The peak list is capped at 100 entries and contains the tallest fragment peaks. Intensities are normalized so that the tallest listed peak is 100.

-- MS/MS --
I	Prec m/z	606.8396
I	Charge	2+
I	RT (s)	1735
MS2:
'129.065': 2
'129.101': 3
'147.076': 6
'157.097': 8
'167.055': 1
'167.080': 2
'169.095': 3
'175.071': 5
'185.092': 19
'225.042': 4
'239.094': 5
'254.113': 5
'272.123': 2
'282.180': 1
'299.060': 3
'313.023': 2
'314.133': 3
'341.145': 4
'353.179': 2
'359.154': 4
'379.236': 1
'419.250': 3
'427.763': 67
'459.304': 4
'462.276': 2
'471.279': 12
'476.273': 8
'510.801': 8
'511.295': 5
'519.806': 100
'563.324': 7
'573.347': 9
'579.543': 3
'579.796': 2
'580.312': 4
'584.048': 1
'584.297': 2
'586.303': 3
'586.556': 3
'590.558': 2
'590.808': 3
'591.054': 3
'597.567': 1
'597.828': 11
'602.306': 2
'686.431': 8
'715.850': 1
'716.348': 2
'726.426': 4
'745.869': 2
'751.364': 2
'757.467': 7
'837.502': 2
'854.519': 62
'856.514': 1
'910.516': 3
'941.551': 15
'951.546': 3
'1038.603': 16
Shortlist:
1. SSPSPALNGVRK (confidence 99%)
Calculated monoisotopic mass: 1211.6622 Da
Mass error: +2.0 ppm
Intensity explained: 85%
Cleavages seen: 8 of 11
Identified fragments: 129.101 y1-H2O, 147.076 a2, 157.097 internal GV, 167.080 internal SP-H2O, 169.095 internal PA, 175.071 b2, 185.092 internal SP, 254.113 b3-H2O, 272.123 b3, 282.180 internal PAL, 341.145 b4-H2O, 353.179 internal PSPA, 359.154 b4, 379.236 y7 2+, 419.250 y8-NH3 2+, 427.763 y8 2+, 459.304 y4, 462.276 y9-H2O 2+, 471.279 y9 2+, 510.801 y10-H2O 2+, 511.295 y10-NH3 2+, 519.806 y10 2+, 563.324 y11 2+, 573.347 y5, 580.312 internal PSPALN, 597.828 precursor-H2O 2+, 686.431 y6, 757.467 y7, 854.519 y8, 941.551 y9, 1038.603 y10

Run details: Species: Homo sapiens. MS/MS fragmentation: HCD.